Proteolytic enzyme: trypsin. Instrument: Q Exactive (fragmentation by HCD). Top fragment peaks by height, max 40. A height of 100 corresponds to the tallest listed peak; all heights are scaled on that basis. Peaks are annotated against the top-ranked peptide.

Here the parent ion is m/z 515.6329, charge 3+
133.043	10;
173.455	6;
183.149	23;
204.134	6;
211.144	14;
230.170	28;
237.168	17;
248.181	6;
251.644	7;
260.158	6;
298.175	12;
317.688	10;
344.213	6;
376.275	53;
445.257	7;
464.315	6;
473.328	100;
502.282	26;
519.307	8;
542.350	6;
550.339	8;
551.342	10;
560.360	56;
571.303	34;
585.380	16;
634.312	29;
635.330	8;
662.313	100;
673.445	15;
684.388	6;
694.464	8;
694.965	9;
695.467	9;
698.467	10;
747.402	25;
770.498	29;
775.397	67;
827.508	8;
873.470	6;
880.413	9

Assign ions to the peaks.
y1 376.275
y2 473.328
y2++ 237.168
y3 560.360
y4 673.445
y5 770.498
b1 344.213
b2 445.257
b3 502.282
b4 662.313
b5 775.397
y3-H2O 542.350
a5 747.402
int(LP-CO) 183.149
int(LP) 211.144
int(PLS) 298.175
C(cam) immonium 133.043
intact tag 230.170

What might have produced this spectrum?
[+229.1629]-NTGC[+57.0215]LPLSPK[+229.1629]
Confidence: 99%

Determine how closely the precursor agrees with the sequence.
m/z (calc) = 515.6339; error = -1.9 ppm.

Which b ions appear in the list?
b1, b2, b3, b4 and b5.